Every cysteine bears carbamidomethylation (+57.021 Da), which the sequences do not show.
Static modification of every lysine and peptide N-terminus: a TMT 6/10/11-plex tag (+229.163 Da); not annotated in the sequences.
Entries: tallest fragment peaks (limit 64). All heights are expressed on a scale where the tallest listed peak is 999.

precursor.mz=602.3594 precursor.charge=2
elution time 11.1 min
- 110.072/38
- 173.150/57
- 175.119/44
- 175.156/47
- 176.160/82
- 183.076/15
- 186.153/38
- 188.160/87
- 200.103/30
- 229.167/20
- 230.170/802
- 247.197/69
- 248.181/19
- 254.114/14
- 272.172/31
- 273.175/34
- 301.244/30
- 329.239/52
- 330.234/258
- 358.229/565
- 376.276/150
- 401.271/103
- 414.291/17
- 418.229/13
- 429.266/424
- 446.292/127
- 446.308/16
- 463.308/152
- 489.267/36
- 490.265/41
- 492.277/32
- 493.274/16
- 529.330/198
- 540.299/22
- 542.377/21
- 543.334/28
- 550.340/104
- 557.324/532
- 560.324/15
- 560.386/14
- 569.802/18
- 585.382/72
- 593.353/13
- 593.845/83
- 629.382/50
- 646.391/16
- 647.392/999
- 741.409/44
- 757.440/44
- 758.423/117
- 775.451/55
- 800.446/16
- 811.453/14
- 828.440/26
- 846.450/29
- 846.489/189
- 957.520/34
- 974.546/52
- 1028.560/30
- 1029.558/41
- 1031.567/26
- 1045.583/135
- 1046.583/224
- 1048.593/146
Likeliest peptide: QAQPSSK - 0.99
Modified residues: only the fixed ones
Molecular formula: C46[13C]8H92N12[15N]2O16
Monoisotopic mass: 1202.7025 Da
Mass error: +1.5 ppm
Explained intensity: 72%
Protein match: Protein LSM14 homolog B (LSM14B, Q9BX40)
Location: 189-195
Organism: Homo sapiens
Order taken from the database: none
Fragment assignments: y1+ 376.276, y2+ 463.308, y3+ 550.340, y4+ 647.392, y5+ 775.451, y6+ 846.489, b1+ 358.229, b2+ 429.266, b3+ 557.324, b5+ 741.409, b6+ 828.440, y4-H2O+ 629.382, y5-H2O+ 757.440, y5-NH3+ 758.423, b3-NH3+ 540.299, a1+ 330.234, a2+ 401.271, a3+ 529.330, a6+ 800.446, parent-H2O++ 593.353, parent-NH3++ 593.845, internal AQ 200.103, intact tag 230.170

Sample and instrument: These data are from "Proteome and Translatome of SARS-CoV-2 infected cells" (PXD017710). Derived from Homo sapiens. Sample details: run type: fraction series; material: cells; fraction: 4. Digestion: trypsin. Peptides were fragmented with HCD and the spectra were recorded on Q Exactive HF.